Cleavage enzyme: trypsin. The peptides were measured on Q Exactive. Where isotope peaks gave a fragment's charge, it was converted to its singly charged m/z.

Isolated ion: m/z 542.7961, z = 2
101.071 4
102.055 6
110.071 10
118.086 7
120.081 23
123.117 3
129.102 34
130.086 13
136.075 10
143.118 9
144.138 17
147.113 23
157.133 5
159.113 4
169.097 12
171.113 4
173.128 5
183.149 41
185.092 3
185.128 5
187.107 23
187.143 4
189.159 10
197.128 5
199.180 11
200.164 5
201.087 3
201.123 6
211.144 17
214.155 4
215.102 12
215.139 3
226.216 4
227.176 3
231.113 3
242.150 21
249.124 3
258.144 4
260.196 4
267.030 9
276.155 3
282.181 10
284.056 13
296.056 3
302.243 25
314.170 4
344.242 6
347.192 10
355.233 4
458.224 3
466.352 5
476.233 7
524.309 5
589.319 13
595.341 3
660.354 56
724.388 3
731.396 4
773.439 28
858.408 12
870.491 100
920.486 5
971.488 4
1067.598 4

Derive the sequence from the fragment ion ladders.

Charge 2+ and m/z 542.7961 put the neutral mass of the precursor at 1083.578 Da.

y series, reading in from the C-terminus, initial value water plus a proton (19.018):
y1 147.113: +128.095 = K
y2 276.155: +129.042 = E
y3 347.192: +71.037 = A
y4 476.233: +129.041 = E
y5 589.319: +113.086 = L/I
y6 660.354: +71.035 = A
y7 773.439: +113.085 = L/I
y8 870.491: +97.052 = P
Going from the last y ion to the whole peptide (MH+): 214.09 = tentatively D + V, order unknown

Reading, N- to C-terminus: {214.09}PLALEAEK (unresolved stretches are given as masses). Mass does not tell L from I, so L stands for either.

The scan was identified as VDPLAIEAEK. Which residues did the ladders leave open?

The gap of 214.09 is VD, calculated 214.095.
Peptide mass: 1083.581 Da (calculated).

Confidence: 99%
Matched peaks:
147.113,y1
276.155,y2
347.192,y3
476.233,y4
589.319,y5
660.354,y6
773.439,y7
870.491,y8
215.102,b2
129.102,y1-H2O
130.086,y1-NH3
258.144,y2-H2O
458.224,y4-H2O
187.107,a2
157.133,LA-CO internal
183.149,PL-CO internal
185.128,LA internal
201.087,EA internal
211.144,PL internal
282.181,PLA internal
314.170,AIE internal
524.309,PLAIE internal
595.341,PLAIEA internal
102.055,imm(E)